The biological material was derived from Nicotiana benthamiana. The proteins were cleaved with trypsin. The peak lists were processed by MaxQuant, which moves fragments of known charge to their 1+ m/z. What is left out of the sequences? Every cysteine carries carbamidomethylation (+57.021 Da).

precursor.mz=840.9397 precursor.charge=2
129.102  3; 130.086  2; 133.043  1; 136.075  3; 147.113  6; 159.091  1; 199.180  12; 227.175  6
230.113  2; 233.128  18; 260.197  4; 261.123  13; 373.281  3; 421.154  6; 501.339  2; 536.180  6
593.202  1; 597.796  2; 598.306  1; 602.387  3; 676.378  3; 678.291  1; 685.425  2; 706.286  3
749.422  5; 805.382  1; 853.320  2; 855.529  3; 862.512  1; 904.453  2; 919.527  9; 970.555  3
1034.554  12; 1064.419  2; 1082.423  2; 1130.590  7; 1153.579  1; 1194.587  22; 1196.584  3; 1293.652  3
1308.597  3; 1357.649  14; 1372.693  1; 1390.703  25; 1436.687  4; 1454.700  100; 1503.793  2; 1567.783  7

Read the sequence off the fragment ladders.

Precursor m/z 840.9397 at 2+ works out to 1679.865 Da neutral mass.

Reading the y ions from the C-terminus, with water plus a proton (19.018) as the start:
y1 147.113: +128.095 = K
y2 260.197: +113.084 = L/I
y3 373.281: +113.084 = L/I
y4 501.339: +128.058 = Q
y5 602.387: +101.048 = T
y6 749.422: +147.035 = M(+15.99)
y7 862.512: +113.090 = L/I
y8 919.527: +57.015 = G
y9 1034.554: +115.027 = D
y10 1194.587: +160.033 = C(+57.02)
y11 1357.649: +163.062 = Y
y12 1454.700: +97.051 = P
y13 1567.783: +113.083 = L/I
Taking the last y ion from MH+ leaves 113.09 = L/I

In the b series, reading runs from the N-terminus and begins at a proton (1.007):
b2 227.175: +226.168 = a mass that would fit L/I + L/I
b(n) 1308.597: +1081.422 = residues left unassigned
Remainder from the last b ion to MH+ minus water: 354.26 = residues left unassigned

We match the spectrum to ILPYCDGIM[Oxidation]TQLLK, calculated mass 1679.863 Da. Note that the steps do not separate L from I.

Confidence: 0.99
What each peak is: 1454.700 -> y12 | 1390.703 -> y12-64 | 1194.587 -> y10 | 233.128 -> internal PY-28 | 1357.649 -> y11 | 261.123 -> internal PY | 199.180 -> a2 | 1034.554 -> y9 | 919.527 -> y8 | 1130.590 -> y10-64 | 1567.783 -> y13 | 421.154 -> internal PYC | 536.180 -> internal PYCD | 147.113 -> y1 | 227.175 -> b2 | 749.422 -> y6 | 1436.687 -> y12-18 | 260.197 -> y2 | 602.387 -> y5 | 970.555 -> y9-64 | 129.102 -> y1-18 | 1293.652 -> y11-64 | 1308.597 -> b11 | 706.286 -> internal PYCDGI | 855.529 -> y8-64 | 373.281 -> y3 | 136.075 -> imm(Y) | 597.796 -> y10(2+) | 685.425 -> y6-64 | 230.113 -> internal TQ | 130.086 -> y1-17 | 1503.793 -> y13-64 | 501.339 -> y4 | 862.512 -> y7 | 593.202 -> internal PYCDG | 133.043 -> imm(C(cam))